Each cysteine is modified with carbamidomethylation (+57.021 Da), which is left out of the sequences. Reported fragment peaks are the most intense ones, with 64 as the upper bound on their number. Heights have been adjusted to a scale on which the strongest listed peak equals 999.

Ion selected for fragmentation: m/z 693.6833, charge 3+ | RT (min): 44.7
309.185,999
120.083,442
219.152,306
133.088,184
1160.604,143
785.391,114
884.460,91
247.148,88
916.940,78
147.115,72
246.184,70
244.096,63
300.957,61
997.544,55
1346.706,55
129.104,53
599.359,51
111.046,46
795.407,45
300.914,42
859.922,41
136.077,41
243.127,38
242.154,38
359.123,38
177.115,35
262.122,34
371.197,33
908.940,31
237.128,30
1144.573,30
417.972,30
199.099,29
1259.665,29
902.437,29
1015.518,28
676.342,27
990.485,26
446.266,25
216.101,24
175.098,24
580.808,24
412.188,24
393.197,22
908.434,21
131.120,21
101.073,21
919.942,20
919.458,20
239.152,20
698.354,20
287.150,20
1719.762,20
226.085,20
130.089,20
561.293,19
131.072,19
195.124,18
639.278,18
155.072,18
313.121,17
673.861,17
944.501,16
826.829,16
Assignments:
101.073	immonium Q
120.083	immonium F
129.104	y1-H2O+
130.089	y1-NH3+
136.077	immonium Y
147.115	y1+
216.101	internal-QS
219.152	a2+
226.085	internal-NE-H2O
244.096	internal-NE
246.184	y2+
247.148	b2+
262.122	internal-FN
359.123	internal-NED
393.197	y7++
446.266	y4+
561.293	y5+
580.808	y10++
673.861	y12++
698.354	y6+
785.391	y7+
795.407	y14++
859.922	y15++
884.460	y8+
908.434	y16-NH3++
908.940	y16-NH3++ iso1
916.940	y16++
990.485	y17++
997.544	y9+
1160.604	y10+
1259.665	y11+
1346.706	y12+
Peptide call: VFNEDQSVYLVSHDAEVK
Est. probability: 99%
Molecular formula: C92H139N23O32
Precursor mass error: +15.6 ppm
Matched intensity: 52%
Backbone bonds with an ion: 15 of 17
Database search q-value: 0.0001
Protein: Glycosyltransferase family 2 protein (CKN69_00245, A0A2R7ZXP6)
Residues: 104-121
Precursor neutral mass: 2078.028 Da

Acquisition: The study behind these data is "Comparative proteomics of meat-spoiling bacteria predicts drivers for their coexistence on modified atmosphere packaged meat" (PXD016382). Recorded for this sample: material: bacterial cells; medium: meat simulation medium; time: exponential growth phase. Digestion of the proteins employed trypsin. The instrument was Q Exactive HF-X, and the fragmentation method was HCD.